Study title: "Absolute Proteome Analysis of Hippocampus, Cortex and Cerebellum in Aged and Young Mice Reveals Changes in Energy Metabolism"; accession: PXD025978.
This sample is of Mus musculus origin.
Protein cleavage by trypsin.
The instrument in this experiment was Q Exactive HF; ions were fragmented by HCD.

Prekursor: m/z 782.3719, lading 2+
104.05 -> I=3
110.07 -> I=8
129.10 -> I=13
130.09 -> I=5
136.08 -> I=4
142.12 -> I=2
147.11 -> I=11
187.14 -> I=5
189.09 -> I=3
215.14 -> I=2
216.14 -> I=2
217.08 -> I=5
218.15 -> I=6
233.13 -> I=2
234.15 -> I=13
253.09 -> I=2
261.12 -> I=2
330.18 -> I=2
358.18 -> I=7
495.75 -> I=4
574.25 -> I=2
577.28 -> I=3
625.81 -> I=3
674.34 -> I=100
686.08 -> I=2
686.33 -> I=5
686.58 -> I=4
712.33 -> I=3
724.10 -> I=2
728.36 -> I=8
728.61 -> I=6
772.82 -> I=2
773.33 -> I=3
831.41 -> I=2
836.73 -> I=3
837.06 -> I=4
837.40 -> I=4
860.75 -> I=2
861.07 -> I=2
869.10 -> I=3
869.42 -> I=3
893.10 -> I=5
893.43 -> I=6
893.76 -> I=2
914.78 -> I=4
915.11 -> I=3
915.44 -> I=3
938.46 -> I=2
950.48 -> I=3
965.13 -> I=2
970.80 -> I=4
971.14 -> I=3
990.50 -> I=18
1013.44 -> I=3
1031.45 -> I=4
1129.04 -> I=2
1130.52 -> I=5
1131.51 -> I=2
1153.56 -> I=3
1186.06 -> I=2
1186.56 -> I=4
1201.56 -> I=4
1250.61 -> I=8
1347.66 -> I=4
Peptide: SEPPYPQEMSTVAK
Confidence in the match: firm
PTMs: none | Formula: C68H106N16O24S | Monoisotopic mass: 1562.7287 Da | Mass error: +0.4 ppm | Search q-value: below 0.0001 | Protein: Ribosomal protein S6 kinase alpha-5 (Rps6ka5, Q8C050) | Neutral mass: 1562.729 Da
Interpreted peaks: 147.11 y1, 218.15 y2, 990.50 y9, 495.75 y9^2, 1153.56 y10, 577.28 y10^2, 1250.61 y11, 625.81 y11^2, 1347.66 y12, 674.34 y12^2, 217.08 b2, 574.25 b5, 129.10 y1-H2O, 130.09 y1-NH3, 189.09 a2, 233.13 int. PY-CO, 261.12 int. PY, 358.18 int. PPY, 712.33 int. PPYPQE, 104.05 immonium M, 136.08 immonium Y